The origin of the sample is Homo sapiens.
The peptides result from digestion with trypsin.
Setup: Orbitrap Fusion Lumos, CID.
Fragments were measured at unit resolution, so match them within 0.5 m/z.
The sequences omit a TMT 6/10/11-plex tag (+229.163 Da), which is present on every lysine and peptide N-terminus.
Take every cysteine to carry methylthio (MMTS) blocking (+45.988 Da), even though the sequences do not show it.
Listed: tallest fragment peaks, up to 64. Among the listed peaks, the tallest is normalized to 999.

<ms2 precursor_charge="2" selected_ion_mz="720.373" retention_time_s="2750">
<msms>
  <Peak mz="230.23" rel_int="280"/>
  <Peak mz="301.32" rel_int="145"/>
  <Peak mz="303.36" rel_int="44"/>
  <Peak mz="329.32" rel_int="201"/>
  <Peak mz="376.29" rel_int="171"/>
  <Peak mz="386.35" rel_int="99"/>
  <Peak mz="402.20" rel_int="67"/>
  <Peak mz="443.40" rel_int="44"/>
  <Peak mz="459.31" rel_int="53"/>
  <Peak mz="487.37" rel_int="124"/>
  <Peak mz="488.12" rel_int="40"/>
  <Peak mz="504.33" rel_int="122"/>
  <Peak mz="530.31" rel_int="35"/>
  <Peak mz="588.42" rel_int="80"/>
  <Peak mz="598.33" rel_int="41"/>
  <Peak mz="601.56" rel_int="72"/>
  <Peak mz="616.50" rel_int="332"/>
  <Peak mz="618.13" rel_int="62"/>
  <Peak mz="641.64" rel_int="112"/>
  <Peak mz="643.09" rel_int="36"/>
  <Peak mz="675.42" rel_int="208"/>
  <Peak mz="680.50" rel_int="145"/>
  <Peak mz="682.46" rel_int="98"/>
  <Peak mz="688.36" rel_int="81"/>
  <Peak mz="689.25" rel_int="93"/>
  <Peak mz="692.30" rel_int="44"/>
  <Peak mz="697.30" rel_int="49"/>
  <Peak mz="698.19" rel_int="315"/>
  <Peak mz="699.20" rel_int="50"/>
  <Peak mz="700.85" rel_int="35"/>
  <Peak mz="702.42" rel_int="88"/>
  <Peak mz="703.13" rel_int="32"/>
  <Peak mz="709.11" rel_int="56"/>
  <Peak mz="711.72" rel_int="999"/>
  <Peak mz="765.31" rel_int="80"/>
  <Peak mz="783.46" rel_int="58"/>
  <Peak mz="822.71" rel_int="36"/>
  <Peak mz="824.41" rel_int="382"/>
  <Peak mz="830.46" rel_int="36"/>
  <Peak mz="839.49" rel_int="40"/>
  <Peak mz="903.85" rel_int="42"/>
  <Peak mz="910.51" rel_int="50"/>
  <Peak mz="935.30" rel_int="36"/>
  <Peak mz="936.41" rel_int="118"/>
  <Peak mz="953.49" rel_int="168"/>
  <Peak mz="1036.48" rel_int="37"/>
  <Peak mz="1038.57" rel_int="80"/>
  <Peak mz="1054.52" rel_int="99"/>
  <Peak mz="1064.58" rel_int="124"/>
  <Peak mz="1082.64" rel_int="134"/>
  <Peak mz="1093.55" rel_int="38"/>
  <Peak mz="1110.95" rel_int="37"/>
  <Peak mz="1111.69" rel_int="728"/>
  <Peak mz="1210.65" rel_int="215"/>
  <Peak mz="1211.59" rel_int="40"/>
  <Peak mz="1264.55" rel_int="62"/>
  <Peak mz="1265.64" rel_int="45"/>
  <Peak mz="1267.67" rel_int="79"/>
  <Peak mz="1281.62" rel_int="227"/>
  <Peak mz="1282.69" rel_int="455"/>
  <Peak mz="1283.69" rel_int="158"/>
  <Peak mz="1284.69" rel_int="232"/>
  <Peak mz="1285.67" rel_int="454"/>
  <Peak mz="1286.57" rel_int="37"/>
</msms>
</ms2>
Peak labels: {"301.32": "a(1)", "329.32": "b(1)", "376.29": "y(1)", "386.35": "b(2)", "459.31": "a(3)", "487.37": "b(3)", "504.33": "y(2)", "588.42": "a(4)", "598.33": "b(4)-H2O", "616.50": "b(4)", "675.42": "y(4)", "711.72": "p-H2O^2+", "765.31": "b(5)", "824.41": "y(5)", "936.41": "b(7)", "953.49": "y(6)", "1054.52": "y(7)", "1064.58": "b(8)", "1093.55": "y(8)-H2O", "1111.69": "y(8)"}
Putative IDs: {"VGTECGNQK": "99%"}
Elemental formula: C53[13C]8H104N14[15N]2O19S2; Calculated monoisotopic mass: 1438.7314 Da; Explained intensity: 49%; Taxon: Homo sapiens; Order taken from the database: G6-N7